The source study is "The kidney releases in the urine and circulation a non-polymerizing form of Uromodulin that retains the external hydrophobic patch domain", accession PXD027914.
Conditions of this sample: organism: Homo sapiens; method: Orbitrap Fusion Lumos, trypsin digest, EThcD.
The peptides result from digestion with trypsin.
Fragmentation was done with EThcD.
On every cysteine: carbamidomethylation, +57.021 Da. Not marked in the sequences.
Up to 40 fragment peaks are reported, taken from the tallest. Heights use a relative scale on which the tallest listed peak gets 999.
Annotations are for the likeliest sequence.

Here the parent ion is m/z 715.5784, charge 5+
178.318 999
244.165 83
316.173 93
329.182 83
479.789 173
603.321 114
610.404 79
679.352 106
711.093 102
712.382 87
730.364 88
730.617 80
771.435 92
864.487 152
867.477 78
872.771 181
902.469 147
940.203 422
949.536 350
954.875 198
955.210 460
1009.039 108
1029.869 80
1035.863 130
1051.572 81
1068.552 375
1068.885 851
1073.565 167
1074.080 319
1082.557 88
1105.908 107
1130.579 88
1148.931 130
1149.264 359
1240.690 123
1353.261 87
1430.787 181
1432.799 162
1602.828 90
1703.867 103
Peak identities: 244.17 [y5²⁺] | 479.79 [y10²⁺] | 872.77 [b23³⁺] | 603.32 [c5] | 902.47 [c8 +EGL] | 679.35 [c12²⁺] | 1068.55 [c29³⁺] | 1148.93 [c32³⁺ +ALG] | 1068.89 [c29³⁺ iso1] | 1149.26 [c32³⁺ iso1]
Leading candidate: RSDLNEGLRPAMEVWAHVQSLPEPGFAVVALGK - uncertain, 60%
Measured neutral mass: 3572.856 Da